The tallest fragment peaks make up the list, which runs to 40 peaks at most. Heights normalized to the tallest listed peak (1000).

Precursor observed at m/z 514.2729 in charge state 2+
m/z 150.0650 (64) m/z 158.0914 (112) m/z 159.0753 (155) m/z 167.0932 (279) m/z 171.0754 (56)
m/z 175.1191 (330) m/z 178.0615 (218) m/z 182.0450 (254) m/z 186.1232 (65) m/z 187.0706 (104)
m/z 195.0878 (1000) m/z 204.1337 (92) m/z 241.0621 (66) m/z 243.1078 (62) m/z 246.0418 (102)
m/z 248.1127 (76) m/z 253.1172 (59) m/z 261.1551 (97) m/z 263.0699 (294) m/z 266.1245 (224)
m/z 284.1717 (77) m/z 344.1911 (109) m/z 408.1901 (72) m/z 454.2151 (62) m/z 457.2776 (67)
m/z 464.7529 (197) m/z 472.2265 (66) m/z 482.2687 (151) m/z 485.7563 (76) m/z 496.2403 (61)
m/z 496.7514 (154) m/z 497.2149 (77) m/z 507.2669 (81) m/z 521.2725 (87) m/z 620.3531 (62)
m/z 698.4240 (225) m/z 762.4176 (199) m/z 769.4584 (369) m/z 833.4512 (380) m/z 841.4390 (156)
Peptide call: GHAGAIIM(+15.99)GGK
ID confidence: 0.99
Chemical formula: C43H74N14O13S; Calculated mass: 1026.5280 Da; Mass error: +3.1 ppm; Cleavages seen: 7 of 10; Species: Aquifex aeolicus; Neutral mass: 1026.531 Da; Specificity: one end was not made by the enzyme
Explained peaks: 167.0932 [a(2)+], 186.1232 [y(2)-H2O+], 195.0878 [b(2)+], 204.1337 [y(2)+], 248.1127 [b(3)-H2O+], 261.1551 [y(3)+], 266.1245 [b(3)+], 344.1911 [y(4)-CH4SO+], 408.1901 [y(4)+], 457.2776 [y(5)-CH4SO+], 482.2687 [precursor-CH4SO++], 485.7563 [y(10)++], 507.2669 [b(6)+], 521.2725 [y(5)+], 620.3531 [b(7)+], 762.4176 [y(8)+], 769.4584 [y(9)-CH4SO+], 833.4512 [y(9)+]

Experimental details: The sample was taken from Aquifex aeolicus. Cells lysed, total soluble and membrane proteins solubilised in 5% SDS, trypsin digested on S-Trap micro columns; nano-LC C18 (EASY-spray) on Q Exactive Plus, top-10 data-dependent acquisition, Proteome Discoverer/Sequest search. Proteolytic enzyme: trypsin. The method of fragmentation was HCD.